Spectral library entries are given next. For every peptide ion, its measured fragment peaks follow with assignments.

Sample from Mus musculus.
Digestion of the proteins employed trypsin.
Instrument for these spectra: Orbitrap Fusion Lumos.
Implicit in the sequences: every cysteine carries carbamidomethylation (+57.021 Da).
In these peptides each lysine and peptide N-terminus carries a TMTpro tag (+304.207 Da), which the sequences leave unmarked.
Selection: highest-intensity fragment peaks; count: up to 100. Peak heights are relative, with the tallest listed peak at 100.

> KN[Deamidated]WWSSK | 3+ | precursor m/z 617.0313
110.071;27
116.071;5
120.081;20
136.076;18
158.092;9
159.092;16 (W immonium)
173.150;11
175.119;48
176.160;7
178.166;6
201.123;6
212.139;5
216.098;5
222.157;6
227.102;6
230.170;94
232.177;21
244.093;6
248.194;10
255.145;11
272.172;10
304.211;8
305.214;85 (intact tag)
309.190;5
322.241;10
323.225;25
348.257;19
355.264;9
369.224;85
369.262;13 (b1++)
375.285;20
376.252;11
388.288;28
390.303;13
403.280;48
418.298;30
420.242;9
426.273;6
433.273;8
451.320;97 (y1+)
460.301;17
470.268;5
471.262;5
475.321;15
486.317;22
489.335;6
504.328;64
519.814;5 (b3++)
538.352;30 (y2+)
546.357;10
548.336;6
548.373;13
564.403;6
578.379;10
580.390;17
582.398;31
588.403;8
589.415;10
598.398;27
607.374;8 (y3-H2O+)
620.358;23
623.380;7
625.383;60 (y3+)
636.370;8
645.426;31
692.411;12
693.409;33
695.417;50
697.424;79
722.407;6
737.515;7 (b1+)
749.400;19
750.402;27
794.366;7
811.462;37 (y4+)
830.471;6
831.524;5
837.407;10
840.416;11
842.422;20
845.474;9
852.543;100 (b2+)
864.480;20
881.497;7
883.501;15
957.448;5
997.540;70 (y5+)
1069.583;8
1073.611;17
1078.625;75
1112.567;23 (y6+)
1233.751;25
1463.789;11
1520.812;14
1528.805;5
1530.802;23
1534.816;16
1535.816;24
1538.834;42
1692.950;43
P(correct): 0.99

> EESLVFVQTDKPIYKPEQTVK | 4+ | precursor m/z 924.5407
110.071;7
117.607;2
120.069;3
120.081;25 (F immonium)
136.075;6 (Y immonium)
139.701;2
141.102;3
146.839;3
147.869;3
148.276;3
152.547;2
159.076;4
161.837;3
173.128;4 (internal-SL-CO)
173.150;6
175.119;5
175.156;5
178.166;7
181.579;15
183.149;8 (internal-PI-CO)
184.073;3
186.153;4
195.407;3
199.107;5 (internal-PE-CO)
201.123;3 (internal-SL)
202.236;3
202.449;3
211.144;5 (internal-PI)
212.103;4
213.087;3
214.486;3
219.149;6 (internal-VF-CO)
222.157;4
227.102;5 (internal-PE)
227.343;3
228.134;4 (internal-VQ)
230.170;58
232.177;9
247.144;6 (internal-VF)
248.193;4
293.417;3
295.200;4
297.157;4
305.214;80 (intact tag)
312.154;4 (internal-ESL-H2O)
323.224;8
328.115;5
330.165;3 (internal-ESL)
355.161;11 (internal-PEQ)
374.208;4 (internal-PIY)
376.252;4
388.288;58
406.263;8 (a1+)
431.746;4
434.257;26 (b1+)
438.198;7
451.320;52 (y1+)
452.283;4
456.208;4 (internal-PEQT)
461.304;10
514.619;3
530.364;3 (internal-KP)
531.367;4
535.304;8 (a2+)
550.388;12 (y2+)
563.299;21 (b2+)
596.372;6 (internal-YK)
620.319;5
622.336;10 (a3+)
632.321;20 (b3-H2O+)
650.331;68 (b3+)
651.436;18 (y3+)
735.420;33 (a4+)
745.405;12 (b4-H2O+)
763.416;100 (b4+)
778.515;5
779.494;6 (y4+)
806.509;14 (internal-KPIY)
823.341;4
834.491;12 (a5+)
862.484;85 (b5+)
876.514;4
943.534;4
973.567;4
981.555;5 (a6+)
982.562;5 (a6+ 13C)
987.579;5 (y6-H2O+)
1005.590;45 (y6+)
1009.553;46 (b6+)
1091.121;3
1108.621;15 (b7+)
P(correct): 0.99

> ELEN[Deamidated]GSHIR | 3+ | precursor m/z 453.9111
110.071;34 (H immonium)
111.055;1
112.087;1 (R-NH3 immonium)
115.086;2
116.071;2
120.069;2
120.081;2
136.076;4
139.050;1
141.102;1
144.081;2
145.061;2 (internal-GS)
150.099;2
151.096;1
155.081;3
156.113;2
158.092;6 (y1-NH3+)
159.113;3
173.150;2
175.119;34 (y1+)
179.093;2
194.647;3
197.103;2 (internal-SH-CO)
197.128;1
199.071;2
200.139;2
201.123;2
207.088;2 (internal-SH-H2O)
208.071;2
213.134;14 (y3++)
215.139;2 (internal-LE-CO)
223.155;6 (internal-HI-CO)
225.098;6 (internal-SH)
227.066;3
230.170;12
232.177;3
234.098;2
243.133;1 (internal-LE)
246.098;3
247.645;2 (y4-H2O++)
248.193;3
251.149;6 (internal-HI)
256.651;5 (y4++)
264.109;5 (internal-GSH-H2O)
271.175;4 (y2-NH3+)
282.119;9 (internal-GSH)
285.161;3 (y5++)
288.203;19 (y2+)
304.230;2
305.214;31 (intact tag)
322.241;2
323.225;5
351.141;3
369.152;4
376.251;2
379.136;4
388.288;5
395.204;3 (internal-GSHI)
397.146;7 (internal-N[Deamidated]GSH)
406.262;23 (a1+)
408.235;6 (y3-NH3+)
420.241;15
425.262;15 (y3+)
433.254;3
434.257;100 (b1+)
451.320;26
477.262;3
479.277;2
480.183;4
490.168;3
507.273;8
508.179;4
510.229;2
512.293;8 (y4+)
519.346;9 (a2+)
547.341;28 (b2+)
552.288;5 (y5-NH3+)
562.352;5
566.310;4
569.315;33 (y5+)
576.294;9
576.330;4
580.362;14
593.268;2
594.305;10
645.315;2
648.387;2 (a3+)
653.342;6
663.326;16
666.331;2 (y6-H2O+)
667.316;2 (y6-NH3+)
676.383;5 (b3+)
679.430;1
681.336;12
684.341;18 (y6+)
777.365;2
791.410;2 (b4+)
795.373;7 (y7-H2O+)
813.383;8 (y7+)
926.466;4 (y8+)
P(correct): 0.99